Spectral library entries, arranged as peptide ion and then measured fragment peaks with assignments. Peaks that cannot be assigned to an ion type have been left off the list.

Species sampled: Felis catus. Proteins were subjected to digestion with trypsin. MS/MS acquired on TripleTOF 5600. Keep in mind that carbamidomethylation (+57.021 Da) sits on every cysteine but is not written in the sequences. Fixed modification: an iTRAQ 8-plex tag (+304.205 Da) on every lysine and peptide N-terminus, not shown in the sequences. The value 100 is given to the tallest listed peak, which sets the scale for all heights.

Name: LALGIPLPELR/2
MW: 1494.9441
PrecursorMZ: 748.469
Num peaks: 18
175.117 26 y1
271.177 24 y2-NH3
288.203 28 y2
390.306 15 a1
418.293 71 b1
461.333 11 a2
489.327 28 b2
497.277 26 y4-NH3
659.430 34 b4
707.422 22 y6-NH3
724.446 70 y6
744.527 12 a5
772.528 14 b5
837.509 13 y7
894.540 39 y8
982.673 13 b7
1007.627 36 y9
1078.654 100 y10
Certainty: 90%

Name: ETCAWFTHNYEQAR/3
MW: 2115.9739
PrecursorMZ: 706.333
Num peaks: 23
110.072 62 imm(H)
136.077 12 imm(Y)
159.091 90 imm(W)
229.130 10 y2-NH3
239.112 17 int TH
252.108 17 int HN
258.121 13 int AW
353.158 13 int THN
374.213 21 y3
406.258 14 a1
434.254 68 b1
503.254 17 y4
535.308 23 b2
667.345 21 a3
695.343 53 b3
763.349 22 y6-NH3
766.369 100 b4
780.372 99 y6
917.422 13 y7
952.433 28 b5
1018.467 46 y8
1165.548 19 y9
1351.637 13 y10
Certainty: 99%

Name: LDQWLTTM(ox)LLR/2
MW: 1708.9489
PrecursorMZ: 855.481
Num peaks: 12
175.117 16 y1
418.291 29 b1
533.317 38 b2
661.383 7 b3
750.429 12 y6
823.484 100 precursor-CH4SO^2
863.515 9 y7
960.548 10 b5
1177.625 19 y9
1292.648 8 b8-NH3
1292.682 8 y10
1405.724 16 b9-NH3
Certainty: 99%